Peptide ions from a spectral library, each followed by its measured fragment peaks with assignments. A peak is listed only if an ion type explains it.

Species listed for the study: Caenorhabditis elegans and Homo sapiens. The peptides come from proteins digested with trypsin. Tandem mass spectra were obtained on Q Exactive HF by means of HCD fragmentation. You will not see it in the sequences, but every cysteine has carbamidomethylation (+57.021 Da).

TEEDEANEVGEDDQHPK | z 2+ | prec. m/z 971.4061
(147.112,183) "y1"
(203.102,299) "a2"
(231.097,520) "b2"
(244.166,468) "y2"
(245.076,222) "internal-ED"
(315.126,136) "internal-EAN"
(360.140,167) "b3"
(381.219,203) "y3"
(457.152,156) "b4-H2O"
(475.163,181) "b4"
(509.284,252) "y4"
(624.307,151) "y5"
(925.405,999) "y8"
(1024.463,385) "y9"
(1153.499,266) "y10"
(1267.532,354) "y11"
(1338.606,173) "y12"
ID confidence: secure, 99%